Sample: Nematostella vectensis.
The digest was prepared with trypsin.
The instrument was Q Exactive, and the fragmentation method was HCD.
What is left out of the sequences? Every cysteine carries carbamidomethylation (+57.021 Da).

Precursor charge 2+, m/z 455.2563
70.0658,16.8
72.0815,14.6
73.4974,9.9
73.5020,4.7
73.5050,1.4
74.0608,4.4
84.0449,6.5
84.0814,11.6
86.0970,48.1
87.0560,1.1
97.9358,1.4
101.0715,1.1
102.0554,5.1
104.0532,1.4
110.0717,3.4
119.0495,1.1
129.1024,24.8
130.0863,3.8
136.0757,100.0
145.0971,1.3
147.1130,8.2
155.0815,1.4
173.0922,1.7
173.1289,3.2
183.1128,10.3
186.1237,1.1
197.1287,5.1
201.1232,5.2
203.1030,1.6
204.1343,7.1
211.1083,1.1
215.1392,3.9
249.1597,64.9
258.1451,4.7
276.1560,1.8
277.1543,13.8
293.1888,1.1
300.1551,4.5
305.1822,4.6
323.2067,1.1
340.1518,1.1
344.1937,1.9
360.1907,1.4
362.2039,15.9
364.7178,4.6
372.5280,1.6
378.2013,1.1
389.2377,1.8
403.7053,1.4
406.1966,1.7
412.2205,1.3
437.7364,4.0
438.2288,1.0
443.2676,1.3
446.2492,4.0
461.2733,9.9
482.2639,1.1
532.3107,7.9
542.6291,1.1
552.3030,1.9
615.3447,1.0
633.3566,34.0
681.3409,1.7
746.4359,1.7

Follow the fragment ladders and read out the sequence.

Since the precursor at m/z 455.2563 has charge 2+, its neutral mass is 908.498 Da.

y ions in order from the C-terminus, measured from water plus a proton (19.018):
y1 147.1130: +128.0952 = K
y2 204.1343: +57.0213 = G
y3 305.1822: +101.0479 = T
y4 362.2039: +57.0217 = G
y5 461.2733: +99.0694 = V
y6 532.3107: +71.0374 = A
y7 633.3566: +101.0459 = T
y8 746.4359: +113.0793 = L/I
The gap from the last y ion to the whole peptide (MH+) is 163.07, which corresponds to Y

We read the b series from the N-terminus, starting from a proton (1.007):
b2 277.1543: +276.1470 = a gap that could be L/I + Y
b3 378.2013: +101.0470 = T

YLTAVGTGK is the matched peptide, and its calculated mass is 908.497 Da. The masses do not tell L from I, so that choice is not read from the ladders.

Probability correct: 0.99
Fragment matches: 136.0757 -> imm. Y, 249.1597 -> a2, 86.0970 -> imm. L/I, 633.3566 -> y7, 129.1024 -> y1-H2O, 362.2039 -> y4, 72.0815 -> imm. V, 277.1543 -> b2, 84.0814 -> imm. K-NH3, 461.2733 -> y5, 147.1130 -> y1, 532.3107 -> y6, 204.1343 -> y2, 197.1287 -> int. LT-H2O, 258.1451 -> y6-NH3++, 305.1822 -> y3, 364.7178 -> y8-H2O++, 74.0608 -> imm. T, 446.2492 -> precursor-H2O++, 215.1392 -> int. LT, 130.0863 -> y1-NH3, 344.1937 -> y4-H2O, 173.0922 -> y4-NH3++, 746.4359 -> y8, 360.1907 -> b3-H2O, 186.1237 -> y2-H2O, 378.2013 -> b3, 615.3447 -> y7-H2O